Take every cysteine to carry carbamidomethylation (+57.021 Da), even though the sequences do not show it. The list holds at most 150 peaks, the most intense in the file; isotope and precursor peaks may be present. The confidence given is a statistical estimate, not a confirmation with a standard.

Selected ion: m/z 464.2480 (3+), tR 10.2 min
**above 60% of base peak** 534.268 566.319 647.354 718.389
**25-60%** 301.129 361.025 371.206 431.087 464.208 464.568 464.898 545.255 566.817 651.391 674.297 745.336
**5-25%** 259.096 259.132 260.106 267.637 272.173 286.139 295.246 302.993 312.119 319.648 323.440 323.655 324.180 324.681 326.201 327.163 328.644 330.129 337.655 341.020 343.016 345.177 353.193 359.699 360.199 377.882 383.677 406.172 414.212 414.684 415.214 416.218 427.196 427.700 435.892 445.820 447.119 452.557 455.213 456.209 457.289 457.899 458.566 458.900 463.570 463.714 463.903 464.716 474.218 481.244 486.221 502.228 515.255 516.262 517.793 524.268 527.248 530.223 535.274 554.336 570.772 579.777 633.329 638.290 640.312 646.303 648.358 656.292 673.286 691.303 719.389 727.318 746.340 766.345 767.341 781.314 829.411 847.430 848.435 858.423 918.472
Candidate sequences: {"MQPPTGQPPPGKR": 0.65, "other": 0.35}
Ion assignments:
y11^2+ 566.319
y11^2+ M+1 566.817
y6 651.391
y11^3+ 377.882
y10^2+ 517.793
b2 260.106
parent-NH3^3+ 458.566
y6^2+ 326.201
y5 554.336
parent-NH3^3+ M+1 458.900
y4 457.289

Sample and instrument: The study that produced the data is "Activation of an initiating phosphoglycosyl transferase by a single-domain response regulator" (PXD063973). The sample material stems from Myxococcus xanthus DK 1622. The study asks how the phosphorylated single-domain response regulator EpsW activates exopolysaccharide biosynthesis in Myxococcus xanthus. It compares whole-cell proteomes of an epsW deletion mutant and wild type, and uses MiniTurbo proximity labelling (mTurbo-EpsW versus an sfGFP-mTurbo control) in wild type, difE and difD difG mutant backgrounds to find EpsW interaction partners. Experimental condition: strain: DK1622 background; material: cells. Proteolysis: trypsin. Acquired on Orbitrap Exploris 480 with HCD.